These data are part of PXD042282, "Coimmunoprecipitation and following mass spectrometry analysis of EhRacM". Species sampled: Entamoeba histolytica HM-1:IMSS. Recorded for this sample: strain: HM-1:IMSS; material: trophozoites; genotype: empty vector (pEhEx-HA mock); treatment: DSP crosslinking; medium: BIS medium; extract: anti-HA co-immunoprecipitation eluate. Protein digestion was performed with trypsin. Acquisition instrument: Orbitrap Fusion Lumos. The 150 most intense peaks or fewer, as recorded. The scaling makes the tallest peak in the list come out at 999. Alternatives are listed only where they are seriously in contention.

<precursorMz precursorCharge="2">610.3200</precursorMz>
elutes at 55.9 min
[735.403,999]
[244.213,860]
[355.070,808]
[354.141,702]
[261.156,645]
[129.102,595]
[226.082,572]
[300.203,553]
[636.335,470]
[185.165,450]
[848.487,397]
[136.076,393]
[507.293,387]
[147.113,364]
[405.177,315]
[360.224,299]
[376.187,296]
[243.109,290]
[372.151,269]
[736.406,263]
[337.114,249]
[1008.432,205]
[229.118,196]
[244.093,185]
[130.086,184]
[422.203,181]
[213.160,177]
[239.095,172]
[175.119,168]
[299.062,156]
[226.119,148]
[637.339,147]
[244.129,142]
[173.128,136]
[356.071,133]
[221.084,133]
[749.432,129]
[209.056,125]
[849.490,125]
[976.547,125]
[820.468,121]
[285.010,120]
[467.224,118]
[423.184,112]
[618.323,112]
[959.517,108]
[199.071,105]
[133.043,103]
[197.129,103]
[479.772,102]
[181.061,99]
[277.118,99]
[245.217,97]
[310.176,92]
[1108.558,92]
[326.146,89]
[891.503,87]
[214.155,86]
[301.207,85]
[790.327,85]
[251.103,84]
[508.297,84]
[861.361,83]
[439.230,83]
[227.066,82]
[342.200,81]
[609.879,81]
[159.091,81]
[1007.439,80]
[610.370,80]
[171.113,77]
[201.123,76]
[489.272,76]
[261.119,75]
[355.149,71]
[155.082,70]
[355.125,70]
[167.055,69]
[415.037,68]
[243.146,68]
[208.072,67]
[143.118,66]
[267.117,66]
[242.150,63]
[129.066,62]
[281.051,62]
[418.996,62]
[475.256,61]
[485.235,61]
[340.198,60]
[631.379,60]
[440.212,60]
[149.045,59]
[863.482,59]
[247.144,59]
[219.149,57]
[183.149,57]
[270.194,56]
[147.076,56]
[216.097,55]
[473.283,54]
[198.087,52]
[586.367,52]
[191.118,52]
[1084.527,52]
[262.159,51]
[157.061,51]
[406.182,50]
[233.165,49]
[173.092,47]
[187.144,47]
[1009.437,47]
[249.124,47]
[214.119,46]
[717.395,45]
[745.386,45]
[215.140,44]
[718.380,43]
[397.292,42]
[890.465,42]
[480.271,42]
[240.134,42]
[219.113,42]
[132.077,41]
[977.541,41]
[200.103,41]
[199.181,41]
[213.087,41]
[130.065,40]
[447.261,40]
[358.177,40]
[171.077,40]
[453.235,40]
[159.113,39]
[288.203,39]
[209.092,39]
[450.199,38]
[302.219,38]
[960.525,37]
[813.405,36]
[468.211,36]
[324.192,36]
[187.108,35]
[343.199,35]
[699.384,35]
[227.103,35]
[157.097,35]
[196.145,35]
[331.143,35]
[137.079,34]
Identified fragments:
ion	m/z
y1-H2O	129.102
y1-NH3	130.086
y1	147.113
a2	216.097
b2-H2O	226.082
b2-NH3	227.066
y2-H2O	243.146
b2	244.093
y2-NH3	244.129
y2	261.156
y2 isotope	262.159
IVE-H2O internal	324.192
IVE internal	342.200
y3-NH3	343.199
b3-H2O	354.141
b3-NH3	355.125
VEF-H2O internal	358.177
y3	360.224
b3	372.151
VEF internal	376.187
b4-H2O	467.224
b4-NH3	468.211
VEFV internal	475.256
y8-H2O 2+	479.772
y8-H2O 2+ isotope	480.271
b4	485.235
IVEF internal	489.272
y4	507.293
y4 isotope	508.297
y5-H2O	618.323
y5	636.335
y5 isotope	637.339
y6-H2O	717.395
y6-NH3	718.380
y6	735.403
y6 isotope	736.406
y7	848.487
y7 isotope	849.490
y8-NH3	959.517
y8-NH3 isotope	960.525
y8	976.547
What it could be:
1) ENQIVEFVNK (prob. 0.99)
Elemental formula: C54H86N14O18
Calculated mass: 1218.6245 Da
Error: +0.8 ppm
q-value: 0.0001
From protein: Ras GTPase-activating protein, putative (EHI_182780, C4LV59)
Position in protein: 459-468
Precursor neutral mass: 1218.625 Da
Order not shown by the fragments: E1-N2